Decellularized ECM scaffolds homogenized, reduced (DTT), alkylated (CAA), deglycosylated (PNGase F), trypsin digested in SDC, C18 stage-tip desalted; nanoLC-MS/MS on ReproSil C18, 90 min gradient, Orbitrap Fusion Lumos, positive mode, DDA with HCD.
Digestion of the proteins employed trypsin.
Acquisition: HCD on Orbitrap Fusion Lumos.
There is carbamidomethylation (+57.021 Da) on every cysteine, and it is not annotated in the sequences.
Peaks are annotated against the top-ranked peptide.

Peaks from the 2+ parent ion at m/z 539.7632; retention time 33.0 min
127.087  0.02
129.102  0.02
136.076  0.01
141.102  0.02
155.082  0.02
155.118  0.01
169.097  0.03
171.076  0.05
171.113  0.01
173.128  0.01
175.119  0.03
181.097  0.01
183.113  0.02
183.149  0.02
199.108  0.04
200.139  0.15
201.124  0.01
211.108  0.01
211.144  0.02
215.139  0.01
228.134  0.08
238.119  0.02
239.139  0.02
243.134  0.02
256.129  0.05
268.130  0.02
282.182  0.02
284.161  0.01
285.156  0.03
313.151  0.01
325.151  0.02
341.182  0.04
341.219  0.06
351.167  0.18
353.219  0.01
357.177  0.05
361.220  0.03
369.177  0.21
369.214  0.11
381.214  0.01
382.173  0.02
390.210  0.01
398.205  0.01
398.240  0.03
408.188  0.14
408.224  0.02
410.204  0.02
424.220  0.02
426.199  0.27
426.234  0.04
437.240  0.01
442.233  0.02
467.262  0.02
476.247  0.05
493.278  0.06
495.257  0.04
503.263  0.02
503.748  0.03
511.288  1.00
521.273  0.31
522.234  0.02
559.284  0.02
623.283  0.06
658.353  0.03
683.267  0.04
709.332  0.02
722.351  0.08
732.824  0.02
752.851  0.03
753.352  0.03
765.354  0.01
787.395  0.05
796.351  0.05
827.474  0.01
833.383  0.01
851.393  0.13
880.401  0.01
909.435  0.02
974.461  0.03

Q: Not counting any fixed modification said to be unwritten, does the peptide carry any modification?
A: Yes. What should be reported: oxidation on M5.

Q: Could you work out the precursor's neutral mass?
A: Result 1077.512 Da; calc: (m/z − 1.00728) × 2.

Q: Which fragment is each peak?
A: y1 = 175.119; a2 = 200.139; b2-NH3 = 211.108; b2 = 228.134; b3 = 357.177; y3 = 361.220; y7++ = 426.199; y4 = 476.247; y5-CH4SO = 559.284; y5 = 623.283; y6-CH4SO = 658.353; y6 = 722.351; y7-CH4SO = 787.395; y7-H2O = 833.383; y7 = 851.393

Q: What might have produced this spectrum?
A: NLEVM[Oxidation]DSVR
Estimated probability: 0.99

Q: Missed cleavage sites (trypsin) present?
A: Zero.